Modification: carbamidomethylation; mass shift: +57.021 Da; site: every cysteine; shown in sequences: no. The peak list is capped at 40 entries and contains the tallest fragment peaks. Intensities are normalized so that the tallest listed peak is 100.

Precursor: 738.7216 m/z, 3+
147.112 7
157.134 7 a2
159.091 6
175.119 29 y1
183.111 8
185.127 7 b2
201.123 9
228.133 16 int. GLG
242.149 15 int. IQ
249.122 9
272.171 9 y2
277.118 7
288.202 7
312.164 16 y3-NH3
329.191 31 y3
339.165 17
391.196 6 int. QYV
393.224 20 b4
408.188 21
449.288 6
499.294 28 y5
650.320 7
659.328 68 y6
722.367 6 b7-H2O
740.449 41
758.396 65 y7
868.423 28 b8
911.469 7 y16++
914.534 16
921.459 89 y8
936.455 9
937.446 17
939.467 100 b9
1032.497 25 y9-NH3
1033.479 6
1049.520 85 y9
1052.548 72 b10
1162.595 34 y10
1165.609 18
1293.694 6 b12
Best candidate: AIAHPYSQALIQYVCGLGPR (confidence 0.99)
Elemental formula: C100H156N28O27S; Backbone bonds with an ion: 13 of 19; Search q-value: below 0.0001; Neutral mass: 2213.143 Da; Stretches of unproven order: A1-I2, A3-H4, P5-Q8, G16-L17

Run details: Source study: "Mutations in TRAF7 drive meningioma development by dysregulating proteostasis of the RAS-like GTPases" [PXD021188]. Source organism: Homo sapiens. Enzyme used for proteolysis: trypsin. MS/MS acquired on Q Exactive HF.